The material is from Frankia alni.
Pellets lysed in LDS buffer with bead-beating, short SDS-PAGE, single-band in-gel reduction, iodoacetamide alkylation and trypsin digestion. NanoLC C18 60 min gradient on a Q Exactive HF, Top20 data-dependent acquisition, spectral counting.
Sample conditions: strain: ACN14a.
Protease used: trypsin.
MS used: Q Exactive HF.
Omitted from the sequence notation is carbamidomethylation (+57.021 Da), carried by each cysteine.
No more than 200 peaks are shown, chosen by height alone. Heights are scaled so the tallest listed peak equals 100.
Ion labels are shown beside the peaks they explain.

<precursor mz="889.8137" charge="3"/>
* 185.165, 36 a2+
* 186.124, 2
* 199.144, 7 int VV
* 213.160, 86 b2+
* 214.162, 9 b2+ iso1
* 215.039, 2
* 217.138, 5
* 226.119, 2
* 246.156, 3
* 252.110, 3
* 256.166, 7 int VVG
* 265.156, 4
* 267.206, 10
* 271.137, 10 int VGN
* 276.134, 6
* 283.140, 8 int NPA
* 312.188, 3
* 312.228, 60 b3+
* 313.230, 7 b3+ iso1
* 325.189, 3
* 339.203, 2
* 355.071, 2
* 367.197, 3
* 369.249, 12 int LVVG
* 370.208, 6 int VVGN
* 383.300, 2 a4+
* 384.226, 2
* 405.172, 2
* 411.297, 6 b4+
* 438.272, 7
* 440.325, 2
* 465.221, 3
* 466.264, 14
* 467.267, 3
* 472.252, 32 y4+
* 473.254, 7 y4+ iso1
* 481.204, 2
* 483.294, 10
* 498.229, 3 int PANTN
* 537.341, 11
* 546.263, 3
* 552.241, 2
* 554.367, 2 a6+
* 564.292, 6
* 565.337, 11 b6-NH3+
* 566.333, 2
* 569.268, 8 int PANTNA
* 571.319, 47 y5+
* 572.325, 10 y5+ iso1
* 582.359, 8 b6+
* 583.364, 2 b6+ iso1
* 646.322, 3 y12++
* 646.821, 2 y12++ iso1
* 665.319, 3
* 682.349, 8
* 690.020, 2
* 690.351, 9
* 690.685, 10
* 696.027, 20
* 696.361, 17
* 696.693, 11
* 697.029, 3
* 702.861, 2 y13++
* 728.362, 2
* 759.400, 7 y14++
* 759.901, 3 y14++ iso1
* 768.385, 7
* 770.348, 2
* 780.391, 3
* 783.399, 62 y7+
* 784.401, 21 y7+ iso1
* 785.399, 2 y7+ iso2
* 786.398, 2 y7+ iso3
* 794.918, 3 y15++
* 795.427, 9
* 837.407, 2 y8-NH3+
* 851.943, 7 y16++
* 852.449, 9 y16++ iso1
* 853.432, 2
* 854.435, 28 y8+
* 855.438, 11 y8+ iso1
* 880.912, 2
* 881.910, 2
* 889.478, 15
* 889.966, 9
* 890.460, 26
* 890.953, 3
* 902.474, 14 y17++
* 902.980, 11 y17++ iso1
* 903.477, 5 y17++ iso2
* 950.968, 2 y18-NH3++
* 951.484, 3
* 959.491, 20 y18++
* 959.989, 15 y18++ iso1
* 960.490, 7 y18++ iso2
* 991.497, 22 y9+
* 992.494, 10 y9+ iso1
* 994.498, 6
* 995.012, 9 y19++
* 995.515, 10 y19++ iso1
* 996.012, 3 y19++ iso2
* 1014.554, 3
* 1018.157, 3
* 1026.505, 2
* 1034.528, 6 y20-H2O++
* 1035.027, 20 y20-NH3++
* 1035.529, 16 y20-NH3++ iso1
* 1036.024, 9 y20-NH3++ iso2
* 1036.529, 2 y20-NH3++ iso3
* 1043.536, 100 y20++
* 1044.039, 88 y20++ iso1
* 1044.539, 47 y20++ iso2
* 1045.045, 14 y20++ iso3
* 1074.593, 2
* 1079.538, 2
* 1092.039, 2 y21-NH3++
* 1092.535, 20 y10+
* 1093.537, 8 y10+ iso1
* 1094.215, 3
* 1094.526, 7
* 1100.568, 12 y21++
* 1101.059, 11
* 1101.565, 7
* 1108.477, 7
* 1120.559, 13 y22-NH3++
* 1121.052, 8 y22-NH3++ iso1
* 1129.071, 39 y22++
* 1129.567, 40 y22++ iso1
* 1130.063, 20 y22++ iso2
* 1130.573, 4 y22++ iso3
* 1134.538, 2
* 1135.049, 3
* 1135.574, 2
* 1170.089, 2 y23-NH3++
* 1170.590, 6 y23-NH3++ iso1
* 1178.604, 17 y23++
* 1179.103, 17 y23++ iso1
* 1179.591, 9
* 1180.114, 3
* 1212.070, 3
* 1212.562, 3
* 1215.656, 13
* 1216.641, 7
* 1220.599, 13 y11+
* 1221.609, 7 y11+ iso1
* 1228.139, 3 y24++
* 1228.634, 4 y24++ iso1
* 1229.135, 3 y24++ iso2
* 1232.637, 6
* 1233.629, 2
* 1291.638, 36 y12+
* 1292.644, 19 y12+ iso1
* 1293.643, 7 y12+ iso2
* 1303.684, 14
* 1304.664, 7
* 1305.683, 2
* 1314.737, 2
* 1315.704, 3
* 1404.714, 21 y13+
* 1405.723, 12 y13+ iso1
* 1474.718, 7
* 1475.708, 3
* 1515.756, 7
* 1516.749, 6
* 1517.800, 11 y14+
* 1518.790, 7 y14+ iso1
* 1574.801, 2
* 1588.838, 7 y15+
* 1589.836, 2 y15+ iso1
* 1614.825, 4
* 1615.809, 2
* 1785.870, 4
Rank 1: VLVVGNPANTNALIAQTHAPDVPAER
ID confidence: 99%
Chemical formula: C116H191N35O37
Calculated monoisotopic mass: 2666.4140 Da
Mass error: +2.0 ppm
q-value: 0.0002
Protein's organism: Frankia alni
Neutral mass: 2666.419 Da